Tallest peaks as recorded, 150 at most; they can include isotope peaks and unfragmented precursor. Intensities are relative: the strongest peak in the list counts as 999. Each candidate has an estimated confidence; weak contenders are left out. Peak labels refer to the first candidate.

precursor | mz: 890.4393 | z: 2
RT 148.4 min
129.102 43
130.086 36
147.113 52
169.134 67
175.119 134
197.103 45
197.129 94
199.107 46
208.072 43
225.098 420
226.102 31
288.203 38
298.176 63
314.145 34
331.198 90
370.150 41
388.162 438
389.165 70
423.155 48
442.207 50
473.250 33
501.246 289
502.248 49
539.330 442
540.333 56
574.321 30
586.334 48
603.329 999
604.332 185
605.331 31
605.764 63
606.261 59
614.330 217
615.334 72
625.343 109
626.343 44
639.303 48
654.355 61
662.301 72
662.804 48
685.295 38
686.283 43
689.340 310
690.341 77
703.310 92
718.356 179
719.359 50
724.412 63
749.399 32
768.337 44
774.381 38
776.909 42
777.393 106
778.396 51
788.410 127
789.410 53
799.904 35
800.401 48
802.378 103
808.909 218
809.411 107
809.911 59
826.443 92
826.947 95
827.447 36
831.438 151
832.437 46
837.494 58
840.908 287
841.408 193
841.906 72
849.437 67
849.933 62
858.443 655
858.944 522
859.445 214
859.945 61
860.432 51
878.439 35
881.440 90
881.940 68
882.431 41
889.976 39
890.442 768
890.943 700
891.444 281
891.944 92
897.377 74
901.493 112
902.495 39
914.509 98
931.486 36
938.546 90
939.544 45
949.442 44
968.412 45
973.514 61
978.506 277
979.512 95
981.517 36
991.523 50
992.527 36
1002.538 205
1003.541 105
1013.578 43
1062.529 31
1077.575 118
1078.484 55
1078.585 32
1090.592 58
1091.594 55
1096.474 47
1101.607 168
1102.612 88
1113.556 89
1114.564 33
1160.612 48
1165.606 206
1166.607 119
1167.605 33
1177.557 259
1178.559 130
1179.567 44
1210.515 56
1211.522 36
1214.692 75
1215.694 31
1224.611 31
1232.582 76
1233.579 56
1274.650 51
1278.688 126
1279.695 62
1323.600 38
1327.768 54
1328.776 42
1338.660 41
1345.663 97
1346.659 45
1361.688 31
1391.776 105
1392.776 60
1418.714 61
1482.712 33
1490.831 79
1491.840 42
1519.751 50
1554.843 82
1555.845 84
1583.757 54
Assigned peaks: a2 169.13, y1 175.12, b2 197.13, y2 288.20, b3 298.18, y5-CH4SO 539.33, y5-CH4SO isotope 540.33, y5 603.33, y5 isotope 604.33, y5 2nd isotope 605.33, y6-CH4SO 654.36, b7-H2O 685.30, b7-NH3 686.28, b7 703.31, y6 718.36, y6 isotope 719.36, a8 774.38, b8 802.38, y15-CH4SO(2+) 808.91, y15-CH4SO(2+) isotope 809.41, y15-CH4SO(2+) 2nd isotope 809.91, y7 831.44, y7 isotope 832.44, y15(2+) 840.91, y15(2+) isotope 841.41, y15(2+) 2nd isotope 841.91, prec-CH4SO(2+) 858.44, prec-CH4SO(2+) isotope 858.94, prec-CH4SO(2+) 2nd isotope 859.45, prec-CH4SO(2+) 3rd isotope 859.95, prec-H2O(2+) 881.44, prec-H2O(2+) isotope 881.94, prec(2+) 890.44, prec(2+) isotope 890.94, prec(2+) 2nd isotope 891.44, prec(2+) 3rd isotope 891.94, y8-CH4SO 914.51, b9 949.44, y8 978.51, y8 isotope 979.51, y9-CH4SO 1013.58, b10 1062.53, y9 1077.58, y9 isotope 1078.59, b11-CH4SO 1113.56, b11-CH4SO isotope 1114.56, y10-CH4SO 1160.61, b11 1177.56, b11 isotope 1178.56, b11 2nd isotope 1179.57, y10 1224.61, y11-CH4SO 1274.65, y11 1338.66, y12-CH4SO 1361.69, y13-CH4SO 1418.71, y13 1482.71, y14-CH4SO 1519.75, y14 1583.76
Peptide call: VPTGSNM[+15.9949]VFIDPM[+15.9949]ALR
Match probability: 0.99
Not ruled out: -
Calculated mass: 1778.8695 Da
Mass error: -3.1 ppm
Matched intensity: 55%
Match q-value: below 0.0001
From protein: E3 ubiquitin-protein ligase hyd (hyd, P51592)
Residues: 1764-1779
Organism: Drosophila melanogaster
Order not fixed by the main ion series: G4-S5, P12-A14

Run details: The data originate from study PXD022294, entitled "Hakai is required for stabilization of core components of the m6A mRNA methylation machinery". Organism(s): Drosophila melanogaster. The sample: strain: S2R+; material: cells; genotype: control knockdown (lacZ dsRNA). Peptides were produced with trypsin as the protease. Instrument used: Q Exactive Plus. Fragmentation used: HCD.